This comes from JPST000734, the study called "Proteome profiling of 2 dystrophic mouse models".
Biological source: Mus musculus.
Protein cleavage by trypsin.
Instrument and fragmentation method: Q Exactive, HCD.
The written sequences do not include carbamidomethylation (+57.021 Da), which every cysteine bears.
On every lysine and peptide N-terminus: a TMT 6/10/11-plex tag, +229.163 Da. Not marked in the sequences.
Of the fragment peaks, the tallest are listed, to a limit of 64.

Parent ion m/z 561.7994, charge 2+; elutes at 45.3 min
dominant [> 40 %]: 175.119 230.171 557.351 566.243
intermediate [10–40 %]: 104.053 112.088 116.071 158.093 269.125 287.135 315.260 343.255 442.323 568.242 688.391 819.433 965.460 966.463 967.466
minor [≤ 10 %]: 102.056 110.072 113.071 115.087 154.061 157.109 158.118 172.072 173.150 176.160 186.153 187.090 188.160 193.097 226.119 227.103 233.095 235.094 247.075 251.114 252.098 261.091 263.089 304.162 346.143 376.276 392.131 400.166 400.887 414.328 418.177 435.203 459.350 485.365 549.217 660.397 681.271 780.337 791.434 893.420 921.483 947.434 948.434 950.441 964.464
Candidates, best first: {"LVDMMER": 0.99}
Modifications: only the fixed ones
Bonds covered: 6 of 6
Neutral mass: 1121.584 Da
Order not shown by the fragments: none
Matched peaks: 102.056 = immonium E, 104.053 = immonium M, 112.088 = immonium R-NH3, 157.109 = y1-H2O, 158.093 = y1-NH3, 175.119 = y1, 230.171 = tag ion, 233.095 = internal-ME-CO, 235.094 = internal-MM-CO, 247.075 = internal-DM, 261.091 = internal-ME, 263.089 = internal-MM, 287.135 = y2-NH3, 304.162 = y2, 315.260 = a1, 343.255 = b1, 346.143 = internal-VDM, 392.131 = internal-MME, 414.328 = a2, 418.177 = y3-NH3, 435.203 = y3, 442.323 = b2, 549.217 = y4-NH3, 557.351 = b3, 566.243 = y4, 660.397 = a4, 681.271 = y5, 688.391 = b4, 780.337 = y6, 791.434 = a5, 819.433 = b5